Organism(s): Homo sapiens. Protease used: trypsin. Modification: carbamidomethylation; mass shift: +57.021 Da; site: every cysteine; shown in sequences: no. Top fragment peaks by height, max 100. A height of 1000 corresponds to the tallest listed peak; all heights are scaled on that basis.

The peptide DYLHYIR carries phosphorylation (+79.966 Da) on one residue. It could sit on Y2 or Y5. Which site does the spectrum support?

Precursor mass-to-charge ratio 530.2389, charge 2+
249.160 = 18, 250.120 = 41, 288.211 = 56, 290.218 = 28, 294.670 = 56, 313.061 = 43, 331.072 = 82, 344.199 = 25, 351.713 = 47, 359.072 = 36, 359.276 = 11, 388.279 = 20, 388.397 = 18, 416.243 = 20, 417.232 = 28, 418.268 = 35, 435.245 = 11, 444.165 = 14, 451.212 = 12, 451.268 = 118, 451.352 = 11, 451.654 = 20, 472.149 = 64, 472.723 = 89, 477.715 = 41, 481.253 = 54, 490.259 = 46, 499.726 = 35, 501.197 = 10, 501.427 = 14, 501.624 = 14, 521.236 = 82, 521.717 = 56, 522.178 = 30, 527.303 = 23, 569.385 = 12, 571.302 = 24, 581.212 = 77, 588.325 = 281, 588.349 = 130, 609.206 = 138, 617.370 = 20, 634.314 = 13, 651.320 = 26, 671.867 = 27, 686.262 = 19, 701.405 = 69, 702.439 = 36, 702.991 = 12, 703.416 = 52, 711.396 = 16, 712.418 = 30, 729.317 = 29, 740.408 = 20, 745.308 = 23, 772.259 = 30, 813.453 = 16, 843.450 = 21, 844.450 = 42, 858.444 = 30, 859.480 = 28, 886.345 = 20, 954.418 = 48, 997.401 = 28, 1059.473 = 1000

The site turns out to be Y2: DY(+79.97)LHYIR. With the modification on Y2 there is a fit to y3 at 451.268, y4 at 588.325 and b4 at 609.206; with it on Y5 there is not.

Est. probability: 99%
Fragment ions: 294.670 [y4++] | 331.072 [a2] | 451.268 [y3] | 472.149 [b3] | 472.723 [y6++] | 481.253 [prec-H3PO4++] | 521.236 [prec-H2O++] | 521.717 [prec-NH3++] | 571.302 [y4-NH3] | 581.212 [a4] | 588.325 [y4] | 609.206 [b4] | 701.405 [y5] | 772.259 [b5] | 1059.473 [prec]